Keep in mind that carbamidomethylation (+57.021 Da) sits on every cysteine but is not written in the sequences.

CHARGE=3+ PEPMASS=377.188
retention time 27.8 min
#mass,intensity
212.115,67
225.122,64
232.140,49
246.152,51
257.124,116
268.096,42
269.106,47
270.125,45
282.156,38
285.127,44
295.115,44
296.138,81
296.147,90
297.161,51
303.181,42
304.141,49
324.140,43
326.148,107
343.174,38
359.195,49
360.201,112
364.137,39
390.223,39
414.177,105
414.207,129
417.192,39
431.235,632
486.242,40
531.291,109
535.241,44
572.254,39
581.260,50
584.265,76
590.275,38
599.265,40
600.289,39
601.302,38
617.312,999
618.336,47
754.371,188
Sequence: VEFHWAGGAR (secure, 99%)
Mods: none
Calculated mass: 1128.5465 Da
Explained intensity: 61%
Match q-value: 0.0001
Order taken from the database: V1-F3, A9-R10
Fragment assignments:
617.312  y6
431.235  y5
754.371  y7
414.207  y5-NH3
257.124  b4 2+
360.201  y4
414.177  int EFH
246.152  y2
303.181  y3
600.289  y6-NH3
343.174  y4-NH3

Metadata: Taxonomy: Caulobacter vibrioides NA1000. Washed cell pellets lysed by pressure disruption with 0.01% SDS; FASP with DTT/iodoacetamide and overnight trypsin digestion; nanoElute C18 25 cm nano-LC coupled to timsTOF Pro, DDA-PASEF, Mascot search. Sample details: strain: NA1000; material: whole cells. The peptides come from proteins digested with trypsin. Instrument | timsTOF Pro.